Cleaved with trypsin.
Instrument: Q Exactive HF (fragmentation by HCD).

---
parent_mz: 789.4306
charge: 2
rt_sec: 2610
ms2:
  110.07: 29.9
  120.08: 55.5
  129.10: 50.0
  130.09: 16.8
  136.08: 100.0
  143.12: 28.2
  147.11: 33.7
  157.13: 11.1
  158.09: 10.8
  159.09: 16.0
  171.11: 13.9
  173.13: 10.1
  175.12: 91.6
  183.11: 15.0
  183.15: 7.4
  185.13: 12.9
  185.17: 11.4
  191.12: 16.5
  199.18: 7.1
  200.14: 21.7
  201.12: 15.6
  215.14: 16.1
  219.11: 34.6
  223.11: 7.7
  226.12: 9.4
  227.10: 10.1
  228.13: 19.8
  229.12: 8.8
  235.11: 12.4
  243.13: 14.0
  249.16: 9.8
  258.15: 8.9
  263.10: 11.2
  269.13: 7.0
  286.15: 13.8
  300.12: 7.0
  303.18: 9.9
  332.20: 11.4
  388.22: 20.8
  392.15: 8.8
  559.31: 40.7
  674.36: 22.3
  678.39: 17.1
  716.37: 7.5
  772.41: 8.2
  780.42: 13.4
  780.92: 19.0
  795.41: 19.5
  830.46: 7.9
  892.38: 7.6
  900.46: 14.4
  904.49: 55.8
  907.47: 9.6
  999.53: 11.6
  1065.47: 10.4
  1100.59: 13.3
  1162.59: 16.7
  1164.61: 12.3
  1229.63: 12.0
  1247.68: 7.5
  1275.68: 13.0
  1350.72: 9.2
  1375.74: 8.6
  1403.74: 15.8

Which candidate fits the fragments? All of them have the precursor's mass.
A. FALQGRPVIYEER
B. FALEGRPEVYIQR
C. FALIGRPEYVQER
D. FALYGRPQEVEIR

B
b and y ions matched to peaks: 4 for A, 13 for B, 4 for C and 4 for D.

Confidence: 99%
Identified fragments: 120.08 -> Imm-F | 136.08 -> Imm-Y | 157.13 -> int(AL-CO) | 158.09 -> y1-NH3 | 175.12 -> y1 | 185.13 -> int(AL) | 191.12 -> a2 | 201.12 -> int(EV-CO) | 215.14 -> int(LE-CO) | 219.11 -> b2 | 227.10 -> int(PE) | 229.12 -> int(EV) | 243.13 -> int(LE) | 286.15 -> y2-NH3 | 303.18 -> y2 | 332.20 -> b3 | 559.31 -> y9++ | 674.36 -> b6 | 678.39 -> y5 | 780.42 -> p-H2O++ | 780.92 -> p-NH3++ | 900.46 -> b8 | 904.49 -> y7 | 999.53 -> b9 | 1100.59 -> y9-NH3 | 1162.59 -> b10 | 1229.63 -> y10-NH3 | 1247.68 -> a11 | 1275.68 -> b11 | 1375.74 -> a12 | 1403.74 -> b12